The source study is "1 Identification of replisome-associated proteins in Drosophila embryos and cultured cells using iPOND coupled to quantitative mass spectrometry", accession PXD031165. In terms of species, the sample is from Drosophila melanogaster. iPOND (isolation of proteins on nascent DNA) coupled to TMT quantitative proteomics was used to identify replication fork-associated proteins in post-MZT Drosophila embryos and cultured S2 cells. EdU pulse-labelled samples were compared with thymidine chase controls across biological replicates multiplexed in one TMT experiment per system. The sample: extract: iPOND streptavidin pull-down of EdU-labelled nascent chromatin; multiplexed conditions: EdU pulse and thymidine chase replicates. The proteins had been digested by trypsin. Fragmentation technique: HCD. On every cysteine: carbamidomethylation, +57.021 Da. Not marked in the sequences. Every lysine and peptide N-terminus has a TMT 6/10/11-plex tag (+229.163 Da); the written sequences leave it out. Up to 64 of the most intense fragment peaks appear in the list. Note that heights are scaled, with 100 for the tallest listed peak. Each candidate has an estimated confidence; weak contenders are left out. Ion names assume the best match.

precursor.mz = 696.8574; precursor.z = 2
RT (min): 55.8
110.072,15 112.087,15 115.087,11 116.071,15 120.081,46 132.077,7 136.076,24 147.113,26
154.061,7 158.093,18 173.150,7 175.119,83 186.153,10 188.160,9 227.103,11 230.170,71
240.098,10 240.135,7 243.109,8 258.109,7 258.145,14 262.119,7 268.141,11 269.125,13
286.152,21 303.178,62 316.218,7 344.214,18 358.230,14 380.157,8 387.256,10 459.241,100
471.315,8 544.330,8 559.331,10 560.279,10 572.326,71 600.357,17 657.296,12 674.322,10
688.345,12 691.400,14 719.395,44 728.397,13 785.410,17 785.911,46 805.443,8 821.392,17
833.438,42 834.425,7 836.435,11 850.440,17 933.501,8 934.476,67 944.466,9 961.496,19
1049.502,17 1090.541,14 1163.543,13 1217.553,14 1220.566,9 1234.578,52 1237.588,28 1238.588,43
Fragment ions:
- 175.119: y1 +R
- 303.178: y2 +Q
- 560.279: y4 +QE
- 674.322: y5 +N
- 821.392: y6 +F
- 934.476: y7 +L
- 1049.502: y8 +D
- 344.214: b1 +N
- 459.241: b2 +D
- 572.326: b3 +L
- 719.395: b4 +F
- 833.438: b5 +N
- 961.496: b6 +Q
- 1090.541: b7 +E
- 158.093: y1-NH3
- 286.152: y2-NH3
- 657.296: y5-NH3
- 944.466: b6-NH3
- 316.218: a1
- 544.330: a3
- 691.400: a4
- 805.443: a5
- 933.501: a6
- 688.345: p-NH3++
- 240.098: internal-QE-H2O
- 243.109: internal-NQ
- 258.109: internal-QE
- 262.119: internal-FN
- 112.087: imm. R-NH3
- 120.081: imm. F
- 230.170: whole tag
Rank 1: NDLFNQEQR
Confidence: almost certain, 99%
Calculated monoisotopic mass: 1391.6996 Da | Error: +0.4 ppm | Share of listed intensity explained: 62% | Bond coverage: 8 of 8 | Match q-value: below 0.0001 | Protein's organism: Drosophila melanogaster | Observed mass: 1391.700 Da | Residues whose order the peaks leave open: none